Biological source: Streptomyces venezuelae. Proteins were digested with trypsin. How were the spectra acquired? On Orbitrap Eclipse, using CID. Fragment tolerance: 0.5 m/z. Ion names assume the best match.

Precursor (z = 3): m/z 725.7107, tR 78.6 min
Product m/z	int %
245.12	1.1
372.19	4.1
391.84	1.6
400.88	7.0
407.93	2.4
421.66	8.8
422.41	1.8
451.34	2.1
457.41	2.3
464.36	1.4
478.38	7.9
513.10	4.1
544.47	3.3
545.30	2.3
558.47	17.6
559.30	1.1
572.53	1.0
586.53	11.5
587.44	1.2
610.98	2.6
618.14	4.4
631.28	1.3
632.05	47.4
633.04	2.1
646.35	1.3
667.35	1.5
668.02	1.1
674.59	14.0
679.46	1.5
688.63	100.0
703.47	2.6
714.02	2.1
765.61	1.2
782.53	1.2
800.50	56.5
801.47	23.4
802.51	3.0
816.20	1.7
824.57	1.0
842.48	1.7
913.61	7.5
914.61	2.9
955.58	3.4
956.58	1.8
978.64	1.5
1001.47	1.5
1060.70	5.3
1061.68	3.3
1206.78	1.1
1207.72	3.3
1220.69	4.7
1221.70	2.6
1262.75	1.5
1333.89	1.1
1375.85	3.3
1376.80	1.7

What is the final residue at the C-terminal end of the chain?
It is arginine (R).

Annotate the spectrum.
703.47 -> y7, 800.50 -> y8 +P, 400.88 -> y8^2, 913.61 -> y9 +L, 457.41 -> y9^2, 1060.70 -> y10 +F, 1220.69 -> y11 +C[Carbamidomethyl], 610.98 -> y11^2, 372.19 -> b4^2, 842.48 -> b5 +V, 421.66 -> b5^2, 955.58 -> b6 +L, 478.38 -> b6^2, 558.47 -> b7^2 +C[Carbamidomethyl], 1262.75 -> b8 +F, 632.05 -> b8^2, 1375.85 -> b9 +L, 688.63 -> b9^2, 801.47 -> y8 M+1, 914.61 -> y9 M+1, 956.58 -> b6 M+1, 1061.68 -> y10 M+1, 1221.70 -> y11 M+1, 1376.80 -> b9 M+1

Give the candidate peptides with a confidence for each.
[TMTpro]-HEGDVLC[Carbamidomethyl]FLPGTGEIAR
Certainty: very strong

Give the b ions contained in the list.
b4, b5, b6, b7, b8 and b9.

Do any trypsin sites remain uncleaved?
No.

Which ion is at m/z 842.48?
At m/z 842.48 the ion is b5, which denotes the first 5 residues (HEGDV), charge 1+.